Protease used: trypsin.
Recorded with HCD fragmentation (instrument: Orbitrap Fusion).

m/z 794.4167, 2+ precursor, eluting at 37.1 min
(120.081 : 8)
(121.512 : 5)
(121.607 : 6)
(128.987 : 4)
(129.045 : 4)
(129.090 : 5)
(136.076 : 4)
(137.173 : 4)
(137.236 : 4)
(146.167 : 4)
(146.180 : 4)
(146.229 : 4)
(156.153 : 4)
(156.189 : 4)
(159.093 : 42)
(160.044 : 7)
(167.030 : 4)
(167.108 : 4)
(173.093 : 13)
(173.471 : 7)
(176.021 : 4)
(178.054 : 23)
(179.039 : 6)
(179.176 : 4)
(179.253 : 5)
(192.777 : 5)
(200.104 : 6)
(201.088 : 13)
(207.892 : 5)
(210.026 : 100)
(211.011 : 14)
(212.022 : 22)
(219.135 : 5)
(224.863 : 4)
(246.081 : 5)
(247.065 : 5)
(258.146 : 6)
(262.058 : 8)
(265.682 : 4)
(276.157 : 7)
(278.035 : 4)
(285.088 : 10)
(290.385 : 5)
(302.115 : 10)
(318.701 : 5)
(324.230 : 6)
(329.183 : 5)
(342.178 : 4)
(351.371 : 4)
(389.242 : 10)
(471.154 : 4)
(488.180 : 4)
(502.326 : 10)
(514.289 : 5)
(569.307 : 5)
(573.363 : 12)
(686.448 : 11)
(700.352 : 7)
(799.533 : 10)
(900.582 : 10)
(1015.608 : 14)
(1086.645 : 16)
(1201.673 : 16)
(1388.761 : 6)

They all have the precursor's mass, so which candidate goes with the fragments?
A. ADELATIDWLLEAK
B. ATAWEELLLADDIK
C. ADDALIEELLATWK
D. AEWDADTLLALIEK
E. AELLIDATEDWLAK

Candidate D. Tally of matched b and y ions: 1 for A, 1 for B, 0 for C, 11 for D and 1 for E.

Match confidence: 0.99
Labelled peaks:
159.093 W immonium
173.093 a(2)
201.088 b(2)
258.146 y(2)-H2O
276.157 y(2)
389.242 y(3)
488.180 int. WDAD
502.326 y(4)
573.363 y(5)
686.448 y(6)
799.533 y(7)
900.582 y(8)
1015.608 y(9)
1086.645 y(10)
1201.673 y(11)